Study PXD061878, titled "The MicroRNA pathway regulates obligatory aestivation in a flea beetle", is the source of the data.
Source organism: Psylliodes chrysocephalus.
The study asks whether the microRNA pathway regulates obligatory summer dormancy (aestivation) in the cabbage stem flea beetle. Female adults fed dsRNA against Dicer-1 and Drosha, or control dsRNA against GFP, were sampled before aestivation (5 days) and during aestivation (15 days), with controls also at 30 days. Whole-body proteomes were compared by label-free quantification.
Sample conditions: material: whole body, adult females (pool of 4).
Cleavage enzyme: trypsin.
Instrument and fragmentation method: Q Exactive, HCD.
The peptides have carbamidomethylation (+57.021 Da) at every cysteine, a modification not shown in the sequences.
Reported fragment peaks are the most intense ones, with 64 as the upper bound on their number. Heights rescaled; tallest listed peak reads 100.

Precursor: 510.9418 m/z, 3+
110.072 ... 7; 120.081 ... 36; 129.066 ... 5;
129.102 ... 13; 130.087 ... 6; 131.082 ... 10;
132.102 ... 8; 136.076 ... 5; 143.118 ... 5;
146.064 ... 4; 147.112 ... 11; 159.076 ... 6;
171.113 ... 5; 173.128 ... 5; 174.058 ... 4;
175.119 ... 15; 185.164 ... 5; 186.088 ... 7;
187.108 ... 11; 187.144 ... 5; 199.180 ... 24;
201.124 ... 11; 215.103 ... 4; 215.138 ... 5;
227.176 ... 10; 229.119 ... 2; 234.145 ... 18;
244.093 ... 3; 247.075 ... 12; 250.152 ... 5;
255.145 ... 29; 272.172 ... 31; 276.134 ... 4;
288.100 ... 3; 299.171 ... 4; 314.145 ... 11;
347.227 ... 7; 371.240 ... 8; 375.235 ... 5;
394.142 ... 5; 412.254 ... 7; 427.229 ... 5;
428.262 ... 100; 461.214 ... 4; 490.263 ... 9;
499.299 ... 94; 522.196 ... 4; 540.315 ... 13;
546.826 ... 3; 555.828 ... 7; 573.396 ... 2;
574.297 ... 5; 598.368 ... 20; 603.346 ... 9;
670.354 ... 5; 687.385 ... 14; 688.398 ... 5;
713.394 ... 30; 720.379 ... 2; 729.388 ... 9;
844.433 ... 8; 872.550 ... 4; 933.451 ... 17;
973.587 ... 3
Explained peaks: 120.081 = Imm-F, 129.066 = int(AG), 143.118 = int(IG-CO), 171.113 = int(IG), 175.119 = y1, 186.088 = int(GQ), 187.108 = int(DV-CO), 199.180 = a2, 215.103 = int(DV), 227.176 = b2, 247.075 = int(MD), 250.152 = y5^2, 255.145 = y2-NH3, 272.172 = y2, 276.134 = int(QF), 299.171 = int(IGQ), 314.145 = int(GQQ), 371.240 = y3, 394.142 = int(FMD), 412.254 = b4, 427.229 = int(IGQQ), 428.262 = y4, 461.214 = int(GQQF), 499.299 = y5, 540.315 = b5, 598.368 = y6, 670.354 = b6-NH3, 687.385 = b6, 713.394 = y7, 844.433 = y8, 933.451 = b8
Peptide call: LIGQQFMDVAGVPR (confident)
Modifications: none
Formula: C68H111N19O19S
Theoretical neutral mass: 1529.8024 Da
Error: +0.7 ppm
Backbone bonds with an ion: 11 of 13
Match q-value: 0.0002
Stretches of unproven order: G3-Q4